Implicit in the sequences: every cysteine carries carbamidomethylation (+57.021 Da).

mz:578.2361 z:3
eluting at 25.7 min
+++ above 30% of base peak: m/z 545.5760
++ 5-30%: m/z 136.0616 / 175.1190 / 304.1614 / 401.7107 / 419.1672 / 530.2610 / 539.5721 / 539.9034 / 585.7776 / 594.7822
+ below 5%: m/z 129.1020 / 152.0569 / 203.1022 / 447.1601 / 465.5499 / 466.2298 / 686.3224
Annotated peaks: 175.1190 [y1] | 304.1614 [y2] | 401.7107 [y6++] | 447.1601 [b4-H3PO4] | 466.2298 [y7++] | 530.2610 [y8++] | 545.5760 [precursor-H3PO4+++] | 585.7776 [y9-H2O++] | 594.7822 [y9++] | 686.3224 [y5-NH3]
Matches:
1. (pyro)-QES(ph)HEQEVNREER | confident
Elemental formula: C65H102N23O31P | Theoretical neutral mass: 1731.6850 Da | Precursor error: +0.9 ppm | Share of listed intensity explained: 77% | Backbone bonds with an ion: 6 of 12 | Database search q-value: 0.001 | Protein match: Apolipoprotein B receptor (APOBR, Q0VD83) | Position in protein: 160-172 | Precursor neutral mass: 1731.686 Da

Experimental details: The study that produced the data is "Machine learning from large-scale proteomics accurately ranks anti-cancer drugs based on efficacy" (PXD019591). The sample was obtained from Homo sapiens. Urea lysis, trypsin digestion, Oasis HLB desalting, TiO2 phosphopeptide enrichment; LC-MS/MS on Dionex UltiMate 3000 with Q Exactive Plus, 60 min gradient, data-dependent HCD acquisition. Sample details: material: cancer cell line. Digested with trypsin. Spectra were acquired on Q Exactive Plus.